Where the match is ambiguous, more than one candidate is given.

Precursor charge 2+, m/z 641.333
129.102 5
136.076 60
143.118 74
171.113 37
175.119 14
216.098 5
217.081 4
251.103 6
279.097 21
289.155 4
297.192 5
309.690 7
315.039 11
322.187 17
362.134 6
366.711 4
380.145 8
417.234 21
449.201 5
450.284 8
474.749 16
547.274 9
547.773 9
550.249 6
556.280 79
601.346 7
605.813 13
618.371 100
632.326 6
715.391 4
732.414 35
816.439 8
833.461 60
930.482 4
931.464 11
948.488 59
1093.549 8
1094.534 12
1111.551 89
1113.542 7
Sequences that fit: {"AVYDTNPAKFR": 0.99}
Molecular formula: C58H88N16O17
Calculated mass: 1280.6513 Da
Matched intensity: 97%
Backbone bonds with an ion: 9 of 10
Protein: Glycolipid transfer protein (GLTP, Q9NZD2)
Position in protein: 58-68
Neutral mass: 1280.651 Da
Order not fixed by the main ion series: P7-A8
Fragment ions: y5 (618.371), y9 (1111.551), y9(2+) (556.280), a2 (143.118), y7 (833.461), imm(Y) (136.076), y8 (948.488), b2 (171.113), y6 (732.414), y7(2+) (417.234), YD internal (279.097), y2 (322.187), y8(2+) (474.749), y1 (175.119), y10(2+) (605.813), y9-NH3 (1094.534), y8-NH3 (931.464), y9-H2O(2+) 13C (547.773), y9-H2O(2+) (547.274), YDT internal (380.145), y9-H2O (1093.549), y3 (450.284), y7-NH3 (816.439), y5-NH3 (601.346), y5(2+) (309.690), prec-H2O(2+) (632.326), YDT-H2O internal (362.134), YD-CO internal (251.103), b5 (550.249), b4 (449.201), PAK internal (297.192), TN internal (216.098), y6(2+) (366.711), y8-H2O (930.482), y6-NH3 (715.391), DT internal (217.081)

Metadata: The material is from Homo sapiens. Enzymatic digestion was performed using trypsin. Fragmentation method: HCD.